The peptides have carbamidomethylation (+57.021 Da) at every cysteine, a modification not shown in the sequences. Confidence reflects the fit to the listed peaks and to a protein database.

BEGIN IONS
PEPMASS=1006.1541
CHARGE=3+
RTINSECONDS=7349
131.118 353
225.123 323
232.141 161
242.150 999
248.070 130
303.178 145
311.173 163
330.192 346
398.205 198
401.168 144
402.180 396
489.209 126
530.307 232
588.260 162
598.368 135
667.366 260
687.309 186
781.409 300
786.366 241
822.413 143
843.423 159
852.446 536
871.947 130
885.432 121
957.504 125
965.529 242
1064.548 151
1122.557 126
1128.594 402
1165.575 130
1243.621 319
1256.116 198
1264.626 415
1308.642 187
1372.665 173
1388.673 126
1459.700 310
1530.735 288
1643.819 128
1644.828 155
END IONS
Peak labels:
232.141 → y_2
303.178 → y_3
530.307 → y_5
667.366 → y_6
781.409 → y_7
852.446 → y_8
965.529 → y_9
1128.594 → y_10
1243.621 → y_11
1372.665 → y_12
1459.700 → y_13
1530.735 → y_14
1643.819 → y_15
822.413 → y_15^2
871.947 → y_16^2
1064.548 → y_21^2
1165.575 → y_23^2
1264.626 → y_25^2
242.150 → b_2
402.180 → b_3
687.309 → b_6
1256.116 → y_25-NH3^2
225.123 → b_2-NH3
248.070 → int. CS
401.168 → int. PTSD
1644.828 → y_15+i
First choice: LQCSPTSDGSAAVVLASEDYLANHNLAGR (confidence 99%)
Modifications: only the fixed ones
Theoretical neutral mass: 3015.4356 Da
Matched intensity: 73%
Cleavages seen: 19 of 28
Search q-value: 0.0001
Measured neutral mass: 3015.440 Da

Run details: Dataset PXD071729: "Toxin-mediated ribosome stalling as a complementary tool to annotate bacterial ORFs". The origin of the sample is Mycobacterium tuberculosis H37Rv. Protease used: trypsin. What were the spectra measured on? Orbitrap Eclipse.